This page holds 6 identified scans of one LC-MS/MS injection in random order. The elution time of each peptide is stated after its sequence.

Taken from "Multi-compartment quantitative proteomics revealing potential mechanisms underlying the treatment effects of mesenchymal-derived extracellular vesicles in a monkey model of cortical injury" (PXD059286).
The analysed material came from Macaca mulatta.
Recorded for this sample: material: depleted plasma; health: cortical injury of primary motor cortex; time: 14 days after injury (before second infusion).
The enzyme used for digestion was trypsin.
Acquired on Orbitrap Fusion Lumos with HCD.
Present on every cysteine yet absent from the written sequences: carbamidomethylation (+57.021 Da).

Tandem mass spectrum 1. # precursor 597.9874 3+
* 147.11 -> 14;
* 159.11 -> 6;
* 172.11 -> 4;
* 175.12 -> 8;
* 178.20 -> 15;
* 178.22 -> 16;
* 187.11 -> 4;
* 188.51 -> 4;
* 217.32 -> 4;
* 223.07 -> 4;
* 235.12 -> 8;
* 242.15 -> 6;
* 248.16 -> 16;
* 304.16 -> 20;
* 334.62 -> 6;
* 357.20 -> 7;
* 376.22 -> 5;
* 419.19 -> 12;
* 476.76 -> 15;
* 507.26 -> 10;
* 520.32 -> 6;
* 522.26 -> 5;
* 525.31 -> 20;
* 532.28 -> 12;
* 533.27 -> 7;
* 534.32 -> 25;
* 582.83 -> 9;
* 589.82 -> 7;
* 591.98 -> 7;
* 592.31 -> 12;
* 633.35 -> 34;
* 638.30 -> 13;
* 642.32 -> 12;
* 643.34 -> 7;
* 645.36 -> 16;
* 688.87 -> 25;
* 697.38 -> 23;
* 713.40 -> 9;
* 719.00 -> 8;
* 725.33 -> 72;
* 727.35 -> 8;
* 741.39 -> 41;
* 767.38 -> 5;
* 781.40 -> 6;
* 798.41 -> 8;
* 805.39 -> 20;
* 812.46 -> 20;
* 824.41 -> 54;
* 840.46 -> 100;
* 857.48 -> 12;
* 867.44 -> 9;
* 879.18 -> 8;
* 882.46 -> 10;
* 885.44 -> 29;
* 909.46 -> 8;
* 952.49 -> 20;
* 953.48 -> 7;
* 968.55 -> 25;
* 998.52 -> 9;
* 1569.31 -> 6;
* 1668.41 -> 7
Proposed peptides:
* LNEREVVKVSMMQTK, probability 0.99
Peak annotations:
mz,ion
147.11,y1
159.11,internal VS-CO
187.11,internal VS
248.16,y2
376.22,y3
476.76,y8^2+
507.26,y4
525.31,b9-H2O^2+
534.32,b9^2+
591.98,precursor-H2O^3+
592.31,precursor-NH3^3+
638.30,y5
642.32,b5
643.34,b11^2+
725.33,y6
741.39,b6
812.46,a7
824.41,y7
840.46,b7
952.49,y8
968.55,b8
RT: 48.0 min

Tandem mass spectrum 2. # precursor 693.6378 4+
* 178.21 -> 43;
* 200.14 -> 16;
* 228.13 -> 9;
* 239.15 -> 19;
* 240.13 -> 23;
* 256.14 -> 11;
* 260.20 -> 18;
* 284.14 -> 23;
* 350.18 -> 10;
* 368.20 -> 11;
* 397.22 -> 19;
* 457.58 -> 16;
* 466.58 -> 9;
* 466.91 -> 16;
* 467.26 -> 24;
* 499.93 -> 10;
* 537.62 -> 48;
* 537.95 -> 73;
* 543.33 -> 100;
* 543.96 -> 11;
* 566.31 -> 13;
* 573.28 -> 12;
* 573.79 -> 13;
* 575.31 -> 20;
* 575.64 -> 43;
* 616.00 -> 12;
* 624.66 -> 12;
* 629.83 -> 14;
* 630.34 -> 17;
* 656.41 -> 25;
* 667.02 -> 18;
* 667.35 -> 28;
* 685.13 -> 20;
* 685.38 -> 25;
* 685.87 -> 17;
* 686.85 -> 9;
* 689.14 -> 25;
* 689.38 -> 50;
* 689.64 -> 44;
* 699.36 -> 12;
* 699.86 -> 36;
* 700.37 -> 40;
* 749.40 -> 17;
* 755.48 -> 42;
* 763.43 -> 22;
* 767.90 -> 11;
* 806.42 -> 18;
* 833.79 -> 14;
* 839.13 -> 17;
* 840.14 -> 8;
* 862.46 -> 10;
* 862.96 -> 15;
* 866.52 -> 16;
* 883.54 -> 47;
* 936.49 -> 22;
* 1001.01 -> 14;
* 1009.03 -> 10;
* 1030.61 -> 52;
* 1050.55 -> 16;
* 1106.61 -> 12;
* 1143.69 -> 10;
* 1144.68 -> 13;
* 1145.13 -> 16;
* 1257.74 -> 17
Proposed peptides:
* QKQVPAHARDFHVNLFQVLPWLK, probability 0.99
Peak annotations:
mz,ion
200.14,internal QV-CO
228.13,internal QV
239.15,b2-H2O
240.13,b2-NH3
256.14,internal PW-CO
260.20,y2
284.14,internal PW
368.20,b3-NH3
397.22,internal LPW
467.26,b4-NH3
543.33,y4
566.31,b10^2+
630.34,b16^3+
656.41,y5
689.14,precursor-H2O^4+
689.38,precursor-NH3^4+
689.64,precursor-NH3^4+ isotope
699.36,b12-H2O^2+
699.86,b12-NH3^2+
700.37,b12-NH3^2+ isotope
755.48,y6
763.43,y19^3+
806.42,b14-NH3^2+
839.13,y21^3+
862.46,b15-H2O^2+
862.96,b15-NH3^2+
866.52,y7-NH3
883.54,y7
936.49,b16-NH3^2+
1009.03,b17^2+
1030.61,y8
1143.69,y9
1257.74,y10
RT: 121.7 min

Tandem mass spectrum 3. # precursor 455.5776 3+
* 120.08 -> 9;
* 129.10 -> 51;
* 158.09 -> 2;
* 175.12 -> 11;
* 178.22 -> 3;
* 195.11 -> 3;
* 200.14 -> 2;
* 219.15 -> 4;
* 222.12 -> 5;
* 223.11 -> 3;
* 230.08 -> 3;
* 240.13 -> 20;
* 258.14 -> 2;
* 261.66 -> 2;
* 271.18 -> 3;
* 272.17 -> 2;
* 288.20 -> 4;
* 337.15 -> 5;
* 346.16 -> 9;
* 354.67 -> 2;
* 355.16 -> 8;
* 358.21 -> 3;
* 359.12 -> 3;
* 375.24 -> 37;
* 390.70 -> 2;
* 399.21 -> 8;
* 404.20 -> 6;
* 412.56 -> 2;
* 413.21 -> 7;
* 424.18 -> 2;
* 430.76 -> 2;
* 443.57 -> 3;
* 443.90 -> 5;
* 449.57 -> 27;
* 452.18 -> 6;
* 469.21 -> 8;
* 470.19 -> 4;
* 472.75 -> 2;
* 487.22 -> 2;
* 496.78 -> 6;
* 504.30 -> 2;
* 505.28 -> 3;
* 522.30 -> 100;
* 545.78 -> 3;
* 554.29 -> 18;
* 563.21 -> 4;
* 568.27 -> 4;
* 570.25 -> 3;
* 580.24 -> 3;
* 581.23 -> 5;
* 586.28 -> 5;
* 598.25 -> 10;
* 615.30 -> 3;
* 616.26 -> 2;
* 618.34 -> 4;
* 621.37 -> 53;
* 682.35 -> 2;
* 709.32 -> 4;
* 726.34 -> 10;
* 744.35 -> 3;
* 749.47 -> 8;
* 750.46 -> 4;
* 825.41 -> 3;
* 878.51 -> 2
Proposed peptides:
* EKDNEKVFSLR, probability 0.99
Peak annotations:
mz,ion
120.08,imm. F
158.09,y1-NH3
175.12,y1
230.08,internal DN
240.13,b2-H2O
258.14,b2
261.66,y4^2+
271.18,y2-NH3
288.20,y2
355.16,b3-H2O
358.21,y3-NH3
359.12,internal DNE
375.24,y3
412.56,y10^3+
413.21,b7-H2O^2+
430.76,y7-H2O^2+
449.57,precursor-H2O^3+
469.21,b4-H2O
487.22,b4
496.78,y8^2+
504.30,y4-H2O
505.28,y4-NH3
522.30,y4
545.78,y9-NH3^2+
554.29,y9^2+
598.25,b5-H2O
616.26,b5
618.34,y10^2+
621.37,y5
726.34,b6-H2O
744.35,b6
749.47,y6
825.41,b7-H2O
878.51,y7
RT: 33.8 min

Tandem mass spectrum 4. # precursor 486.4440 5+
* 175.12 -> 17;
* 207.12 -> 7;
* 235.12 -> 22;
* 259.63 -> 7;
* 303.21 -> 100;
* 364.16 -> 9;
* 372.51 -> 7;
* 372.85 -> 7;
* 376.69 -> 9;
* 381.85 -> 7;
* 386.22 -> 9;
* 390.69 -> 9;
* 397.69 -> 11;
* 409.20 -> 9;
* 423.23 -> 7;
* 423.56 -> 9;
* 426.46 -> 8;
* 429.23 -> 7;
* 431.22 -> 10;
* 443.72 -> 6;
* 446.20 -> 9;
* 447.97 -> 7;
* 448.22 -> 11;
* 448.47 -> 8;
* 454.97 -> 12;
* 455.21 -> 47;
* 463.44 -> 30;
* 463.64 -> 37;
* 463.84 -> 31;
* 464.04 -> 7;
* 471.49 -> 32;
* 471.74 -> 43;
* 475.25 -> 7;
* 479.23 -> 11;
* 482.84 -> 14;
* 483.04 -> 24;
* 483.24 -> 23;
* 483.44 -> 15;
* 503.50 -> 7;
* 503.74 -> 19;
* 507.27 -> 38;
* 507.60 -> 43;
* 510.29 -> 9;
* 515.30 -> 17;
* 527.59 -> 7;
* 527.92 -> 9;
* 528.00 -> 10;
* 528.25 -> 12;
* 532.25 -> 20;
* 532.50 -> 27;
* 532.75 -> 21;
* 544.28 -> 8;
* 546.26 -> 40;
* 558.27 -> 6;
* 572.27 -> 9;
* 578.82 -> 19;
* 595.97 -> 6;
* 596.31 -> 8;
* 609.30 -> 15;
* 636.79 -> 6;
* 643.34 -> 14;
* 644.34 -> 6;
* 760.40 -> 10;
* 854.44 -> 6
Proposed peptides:
* DHRHPHEPHEHGRPPPPDKR, probability 0.99
Peak annotations:
mz,ion
175.12,y1
207.12,internal HP-CO
235.12,internal HP
303.21,y2
364.16,internal PHE
381.85,b9^3+
386.22,y10^3+
390.69,b6^2+
409.20,b3
429.23,y11^3+
446.20,b7-H2O^2+
455.21,b7^2+
463.44,y19^5+
463.64,y19^5+ isotope
463.84,y19^5+ 2nd isotope
464.04,y19^5+ 3rd isotope
482.84,precursor-H2O^5+
483.04,precursor-NH3^5+
483.24,precursor-NH3^5+ isotope
483.44,precursor-NH3^5+ 2nd isotope
507.27,y13^3+
507.60,y13^3+ isotope
510.29,y9^2+
515.30,y4
528.25,b4-H2O
546.26,b4
572.27,b9^2+
578.82,y10^2+
595.97,y15^3+
596.31,y15^3+ isotope
636.79,b10^2+
643.34,y11^2+
760.40,y13^2+
RT: 21.4 min

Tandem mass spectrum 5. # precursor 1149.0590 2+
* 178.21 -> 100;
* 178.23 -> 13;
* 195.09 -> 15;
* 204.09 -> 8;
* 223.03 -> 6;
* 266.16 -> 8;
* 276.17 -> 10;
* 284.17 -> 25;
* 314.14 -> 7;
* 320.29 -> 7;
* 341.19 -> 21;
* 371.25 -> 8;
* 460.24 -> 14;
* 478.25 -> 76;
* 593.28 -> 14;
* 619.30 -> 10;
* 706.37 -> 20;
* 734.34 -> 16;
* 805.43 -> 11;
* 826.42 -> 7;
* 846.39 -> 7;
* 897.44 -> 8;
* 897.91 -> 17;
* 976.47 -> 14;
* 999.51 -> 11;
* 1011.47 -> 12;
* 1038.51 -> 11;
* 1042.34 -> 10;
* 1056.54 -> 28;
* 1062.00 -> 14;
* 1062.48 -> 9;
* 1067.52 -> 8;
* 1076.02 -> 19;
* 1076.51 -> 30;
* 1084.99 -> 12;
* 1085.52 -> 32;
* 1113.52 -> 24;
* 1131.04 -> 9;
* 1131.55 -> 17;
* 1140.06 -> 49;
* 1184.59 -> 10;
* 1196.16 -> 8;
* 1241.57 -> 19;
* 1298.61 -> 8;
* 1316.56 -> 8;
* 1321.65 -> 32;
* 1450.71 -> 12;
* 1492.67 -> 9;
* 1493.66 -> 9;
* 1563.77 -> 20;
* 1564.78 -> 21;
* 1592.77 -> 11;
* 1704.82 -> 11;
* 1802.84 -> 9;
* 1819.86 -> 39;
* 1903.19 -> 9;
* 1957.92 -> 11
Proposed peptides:
* FKLDDDLEHQGGHVLDHGHK, probability 0.99
Peak annotations:
mz,ion
195.09,internal GH
266.16,y2-H2O
276.17,b2
284.17,y2
341.19,y3
371.25,b3-H2O
460.24,y4-H2O
478.25,y4
593.28,y5
619.30,b5
706.37,y6
734.34,b6
805.43,y7
897.44,y16^2+
976.47,b8
999.51,y9
1011.47,y18^2+
1038.51,y10-H2O
1056.54,y10
1076.02,b19^2+
1076.51,b19^2+ isotope
1113.52,b9
1140.06,precursor-H2O^2+
1184.59,y11
1241.57,b10
1298.61,b11
1321.65,y12
1450.71,y13
1492.67,b13
1563.77,y14
1564.78,y14 isotope
1704.82,b15
1802.84,b16-NH3
1819.86,b16
RT: 42.3 min

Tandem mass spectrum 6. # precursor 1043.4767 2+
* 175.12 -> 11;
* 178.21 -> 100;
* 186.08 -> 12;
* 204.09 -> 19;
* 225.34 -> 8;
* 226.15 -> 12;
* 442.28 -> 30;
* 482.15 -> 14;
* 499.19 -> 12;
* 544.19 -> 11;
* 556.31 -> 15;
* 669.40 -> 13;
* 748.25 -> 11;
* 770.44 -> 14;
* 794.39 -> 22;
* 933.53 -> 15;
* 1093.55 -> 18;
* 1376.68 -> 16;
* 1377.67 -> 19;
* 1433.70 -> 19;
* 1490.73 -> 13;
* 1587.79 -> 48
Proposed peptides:
* NPDGDPGGPWCYTINPAVR, probability 0.99
Peak annotations:
mz,ion
175.12,y1
442.28,y4
482.15,b5-NH3
499.19,b5
556.31,y5
669.40,y6
770.44,y7
794.39,y14^2+
933.53,y8
1093.55,y9
1376.68,y11
1433.70,y12
1490.73,y13
1587.79,y14
RT: 95.9 min